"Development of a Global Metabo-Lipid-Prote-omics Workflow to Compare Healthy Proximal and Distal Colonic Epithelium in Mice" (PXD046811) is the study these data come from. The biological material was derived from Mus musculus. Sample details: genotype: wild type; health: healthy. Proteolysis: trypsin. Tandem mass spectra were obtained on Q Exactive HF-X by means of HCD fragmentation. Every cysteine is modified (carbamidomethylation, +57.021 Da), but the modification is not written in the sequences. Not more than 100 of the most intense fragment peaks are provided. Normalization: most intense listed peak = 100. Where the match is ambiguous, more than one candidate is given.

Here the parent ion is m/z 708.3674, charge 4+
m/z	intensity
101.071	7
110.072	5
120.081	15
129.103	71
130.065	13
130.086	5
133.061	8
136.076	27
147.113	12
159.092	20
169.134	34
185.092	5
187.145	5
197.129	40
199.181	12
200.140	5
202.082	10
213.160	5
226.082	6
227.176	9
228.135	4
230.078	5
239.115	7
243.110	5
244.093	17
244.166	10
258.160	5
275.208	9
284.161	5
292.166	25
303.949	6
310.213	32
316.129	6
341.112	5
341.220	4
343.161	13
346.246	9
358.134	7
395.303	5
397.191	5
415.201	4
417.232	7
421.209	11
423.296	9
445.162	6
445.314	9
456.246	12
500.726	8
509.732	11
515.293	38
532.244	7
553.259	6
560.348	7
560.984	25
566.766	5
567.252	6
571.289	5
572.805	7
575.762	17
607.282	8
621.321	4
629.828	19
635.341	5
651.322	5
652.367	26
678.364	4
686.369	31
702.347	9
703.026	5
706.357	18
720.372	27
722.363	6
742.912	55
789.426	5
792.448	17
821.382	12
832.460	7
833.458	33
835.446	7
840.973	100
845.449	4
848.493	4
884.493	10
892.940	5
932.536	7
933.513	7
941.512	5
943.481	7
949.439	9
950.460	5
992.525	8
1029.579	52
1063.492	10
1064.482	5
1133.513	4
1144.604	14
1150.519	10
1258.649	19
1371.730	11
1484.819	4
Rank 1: YKEWVDQNSPVLLNDPVLCDVAKK (confidence 99%)
Elemental formula: C127H200N32O39S
Theoretical neutral mass: 2829.4371 Da
Mass error: +1.2 ppm
Cleavages seen: 19 of 23
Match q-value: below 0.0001
Taxon: Mus musculus
Neutral mass: 2829.440 Da
Residues the ladder does not order: Y1-K2, W4-V5, P16-V17, C19-D20
Annotated peaks:
immonium Q	101.071
y1-H2O	129.103
y1-NH3	130.086
immonium Y	136.076
y1	147.113
immonium W	159.092
PV-CO internal	169.134
SP internal	185.092
PV internal	197.129
LL-CO internal	199.181
AK internal	200.140
NS internal	202.082
VL internal	213.160
LL internal	227.176
LN internal	228.135
ND internal	230.078
QN internal	243.110
DQ internal	244.093
y2	275.208
SPV internal	284.161
b2	292.166
PVL internal	310.213
EW internal	316.129
LLN internal	341.220
VDQ internal	343.161
y3	346.246
DQN internal	358.134
EWV-H2O internal	397.191
EWV internal	415.201
y7 2+	417.232
b3	421.209
PVLL internal	423.296
y4	445.314
LLND internal	456.246
y9 2+	515.293
b8 2+	532.244
y15 3+	560.984
b9-NH3 2+	567.252
y10 2+	572.805
b9 2+	575.762
y11 2+	629.828
PVLLND internal	652.367
a5	678.364
y12 2+	686.369
b5	706.357
y6	720.372
y13 2+	742.912
y14 2+	792.448
b6	821.382
y15-NH3 2+	832.460
y7	833.458
y15 2+	840.973
y16 2+	884.493
y17 2+	941.512
b7	949.439
y9	1029.579
b8	1063.492
y10	1144.604
b9	1150.519
y11	1258.649
y12	1371.730
y13	1484.819